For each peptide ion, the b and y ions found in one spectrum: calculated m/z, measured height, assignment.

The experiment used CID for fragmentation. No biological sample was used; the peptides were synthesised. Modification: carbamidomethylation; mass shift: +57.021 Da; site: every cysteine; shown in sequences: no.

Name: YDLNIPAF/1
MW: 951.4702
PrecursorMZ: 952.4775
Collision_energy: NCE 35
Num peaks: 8
334.176 190 y3
392.182 180 b3
506.225 190 b4
561.303 30 y5
619.309 999 b5
674.387 70 y6
716.361 90 b6
787.398 549 b7

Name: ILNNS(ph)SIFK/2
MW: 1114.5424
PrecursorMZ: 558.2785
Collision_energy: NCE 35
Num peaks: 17
227.175 310 b2
294.181 150 y2
331.151 10 y5 2+
341.218 60 b3
388.173 20 y6 2+
407.265 40 y3
445.194 190 y7 2+
455.261 110 b4
494.297 160 y4
501.736 350 y8 2+
661.296 70 y5
709.292 20 b6
775.339 110 y6
822.376 20 b7
889.382 999 y7
969.444 40 b8
1002.466 70 y8

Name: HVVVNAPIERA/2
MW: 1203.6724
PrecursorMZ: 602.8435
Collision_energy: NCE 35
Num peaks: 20
237.135 280 b2
246.156 20 y2
328.690 30 y6 2+
336.203 100 b3
375.199 10 y3
385.711 20 y7 2+
435.271 100 b4
484.780 120 y9 2+
488.283 20 y4
534.314 20 y10 2+
549.314 70 b5
558.320 70 b10 2+
585.336 330 y5
620.352 80 b6
656.373 110 y6
770.416 230 y7
869.484 350 y8
959.531 20 b9
968.552 999 y9
1067.621 100 y10

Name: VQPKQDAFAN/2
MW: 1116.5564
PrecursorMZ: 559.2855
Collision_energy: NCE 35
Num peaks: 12
204.098 20 y2
228.134 340 b2
351.166 20 y3
445.722 80 y8 2+
457.740 40 b8 2+
493.259 140 b9 2+
509.751 20 y9 2+
537.230 30 y5
767.405 40 b7
890.437 999 y8
914.473 80 b8
985.510 100 b9

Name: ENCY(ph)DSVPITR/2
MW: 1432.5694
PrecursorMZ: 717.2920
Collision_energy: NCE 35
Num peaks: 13
276.167 20 y2
486.303 999 y4
585.372 50 y5
595.749 50 y9 2+
647.153 10 b4
652.771 60 y10 2+
672.404 40 y6
762.180 10 b5
787.431 40 y7
849.212 10 b6
948.281 130 b7
1030.460 40 y8
1190.491 10 y9

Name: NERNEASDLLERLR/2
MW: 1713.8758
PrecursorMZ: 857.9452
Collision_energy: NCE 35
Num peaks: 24
288.203 44 y2
400.194 44 b3
444.304 133 y3
514.237 89 b4
515.233 22 b9 2+
536.809 44 y9 2+
643.279 333 b5
658.352 89 y11 2+
686.431 22 y5
714.317 155 b6
736.402 311 y12 2+
770.889 777 b13 2+
799.515 799 y6
800.924 266 y13 2+
801.349 111 b7
914.542 22 y7
916.375 999 b8
1029.460 22 b9
1072.611 133 y9
1142.544 44 b10
1201.654 44 y10
1271.586 200 b11
1315.696 44 y11
1540.771 44 b13

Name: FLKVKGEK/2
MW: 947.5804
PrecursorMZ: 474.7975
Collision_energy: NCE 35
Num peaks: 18
147.113 30 y1
244.665 10 b4 2+
261.160 210 b2
276.155 20 y2
308.713 10 b5 2+
333.177 150 y3
337.223 40 b6 2+
344.721 380 y6 2+
389.255 80 b3
401.745 160 b7 2+
461.272 130 y4
488.323 150 b4
560.340 400 y5
616.418 40 b5
673.440 20 b6
688.435 999 y6
801.519 70 y7
802.482 130 b7

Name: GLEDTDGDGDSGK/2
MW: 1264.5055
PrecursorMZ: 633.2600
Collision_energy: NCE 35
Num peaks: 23
204.134 50 y2
291.166 240 y3
300.155 170 b3
375.649 20 y8 2+
406.193 100 y4
415.182 200 b4
426.173 50 y9 2+
463.215 480 y5
483.686 20 y10 2+
516.230 430 b5
548.207 769 y11 2+
578.242 170 y6
604.749 90 y12 2+
688.278 50 b7
750.290 779 y8
803.305 180 b8
851.338 599 y9
860.327 60 b9
966.365 999 y10
975.354 170 b10
1062.386 70 b11
1095.407 519 y11
1119.407 70 b12

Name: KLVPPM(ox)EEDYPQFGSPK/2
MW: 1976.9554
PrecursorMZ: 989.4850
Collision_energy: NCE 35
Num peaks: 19
341.255 30 b3
535.360 10 b5
760.399 50 y7
770.835 30 y13 2+
811.438 20 b7
819.361 999 y14 2+
868.895 80 y15 2+
923.462 200 y8
925.438 20 y16 2+
940.481 10 b8
1038.489 20 y9
1055.508 110 b9
1167.532 20 y10
1218.571 30 b10
1296.574 10 y11
1443.610 20 y12
1540.662 30 y13
1637.715 160 y14
1734.804 30 b15

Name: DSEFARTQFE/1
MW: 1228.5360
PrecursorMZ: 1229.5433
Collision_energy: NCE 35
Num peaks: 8
706.315 30 b6
751.373 20 y6
807.363 10 b7
898.442 190 y7
935.422 20 b8
1027.484 20 y8
1082.490 80 b9
1114.516 999 y9

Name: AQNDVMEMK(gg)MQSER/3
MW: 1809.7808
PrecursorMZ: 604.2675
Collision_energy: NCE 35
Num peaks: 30
175.119 20 y1
200.103 70 b2
304.162 20 y2
314.146 20 b3
325.650 10 y5 2+
391.194 110 y3
429.173 30 b4
446.719 90 y6 2+
512.239 140 y7 2+
519.252 120 y4
528.241 50 b5
576.760 110 y8 2+
581.255 40 b9 2+
642.281 140 y9 2+
646.775 30 b10 2+
650.293 170 y5
659.282 40 b6
691.815 160 y10 2+
710.805 20 b11 2+
749.328 210 y11 2+
754.321 10 b12 2+
788.324 40 b7
806.350 999 y12 2+
818.842 20 b13 2+
870.379 20 y13 2+
892.431 40 y6
919.365 30 b8
1023.471 10 y7
1152.514 10 y8
1283.554 10 y9

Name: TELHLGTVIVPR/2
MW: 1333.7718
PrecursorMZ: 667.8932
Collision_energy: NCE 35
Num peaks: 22
231.098 30 b2
272.172 120 y2
344.182 10 b3
371.240 80 y3
481.241 180 b4
484.324 120 y4
496.306 440 y9 2+
532.311 10 b10 2+
552.848 400 y10 2+
583.393 110 y5
594.325 500 b5
617.369 20 y11 2+
651.346 80 b6
684.440 100 y6
741.462 999 y7
752.394 50 b7
851.462 80 b8
854.546 480 y8
964.546 130 b9
991.605 100 y9
1063.615 180 b10
1104.689 20 y10

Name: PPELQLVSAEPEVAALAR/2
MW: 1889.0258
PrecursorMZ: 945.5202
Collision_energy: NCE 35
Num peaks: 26
324.155 80 b3
437.239 120 b4
501.314 30 y5
565.298 150 b5
600.383 70 y6
678.382 200 b6
729.425 20 y7
777.451 290 b7
826.478 599 y8
864.483 60 b8
896.994 30 y17 2+
935.520 60 b9
955.521 190 y9
1026.558 280 y10
1064.562 200 b10
1113.590 999 y11
1212.658 539 y12
1290.658 30 b12
1325.742 300 y13
1389.726 20 b13
1453.801 130 y14
1460.763 10 b14
1531.800 10 b15
1566.885 70 y15
1695.928 30 y16
1715.921 10 b17

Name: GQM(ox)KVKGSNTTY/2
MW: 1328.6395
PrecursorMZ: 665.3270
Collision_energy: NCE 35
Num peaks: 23
283.129 193 y2
333.123 226 b3
373.205 16 b7 2+
385.688 97 y7 2+
461.218 548 b4
473.742 242 b9 2+
498.219 32 y4
524.266 516 b10 2+
560.286 999 b5
572.787 758 y10 2+
574.790 886 b11 2+
636.816 113 y11 2+
642.273 451 y6
688.381 403 b6
745.403 113 b7
770.368 902 y7
832.435 145 b8
869.436 644 y8
946.477 338 b9
997.531 532 y9
1047.525 258 b10
1144.567 210 y10
1148.573 32 b11